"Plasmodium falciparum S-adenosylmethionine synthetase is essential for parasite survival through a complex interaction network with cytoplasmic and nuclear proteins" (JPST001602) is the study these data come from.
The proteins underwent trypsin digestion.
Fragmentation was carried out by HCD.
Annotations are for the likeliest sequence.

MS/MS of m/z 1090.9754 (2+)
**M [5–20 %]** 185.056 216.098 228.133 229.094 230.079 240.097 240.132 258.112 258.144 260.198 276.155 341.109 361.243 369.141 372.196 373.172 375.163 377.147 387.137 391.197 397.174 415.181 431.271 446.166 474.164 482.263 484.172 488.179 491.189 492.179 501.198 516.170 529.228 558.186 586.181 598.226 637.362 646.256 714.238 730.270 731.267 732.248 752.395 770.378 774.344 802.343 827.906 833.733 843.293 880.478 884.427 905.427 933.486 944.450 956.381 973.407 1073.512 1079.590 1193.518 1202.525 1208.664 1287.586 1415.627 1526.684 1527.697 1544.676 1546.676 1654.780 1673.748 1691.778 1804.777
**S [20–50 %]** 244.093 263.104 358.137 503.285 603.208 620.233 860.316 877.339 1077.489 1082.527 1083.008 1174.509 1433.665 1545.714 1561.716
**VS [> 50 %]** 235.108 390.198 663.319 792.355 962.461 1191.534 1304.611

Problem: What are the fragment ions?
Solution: 216.098 -> internal-NE-CO; 228.133 -> internal-IN; 229.094 -> internal-NN; 230.079 -> internal-ND; 235.108 -> a2; 244.093 -> internal-NE; 258.144 -> y2-H2O; 263.104 -> b2; 276.155 -> y2; 358.137 -> internal-NNE; 373.172 -> y3-NH3; 377.147 -> b3; 390.198 -> y3; 415.181 -> internal-DGIE; 474.164 -> b4-NH3; 491.189 -> b4; 501.198 -> internal-NEQE; 503.285 -> y4; 603.208 -> b5-NH3; 620.233 -> b5; 663.319 -> y5; 730.270 -> b6-H2O; 731.267 -> b6-NH3; 774.344 -> y6-H2O; 792.355 -> y6; 860.316 -> b7-NH3; 877.339 -> b7; 905.427 -> y7; 944.450 -> y8-H2O; 962.461 -> y8; 1077.489 -> y9; 1174.509 -> y10-NH3; 1191.534 -> y10; 1287.586 -> y11-NH3; 1304.611 -> y11; 1415.627 -> y12-H2O; 1433.665 -> y12; 1544.676 -> y13-NH3; 1561.716 -> y13; 1673.748 -> y14-NH3; 1804.777 -> y15

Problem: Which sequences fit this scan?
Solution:
  DFNNEQEINDGIEC[Carbamidomethyl]INEK, 99%

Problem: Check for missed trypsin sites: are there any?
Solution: No, none.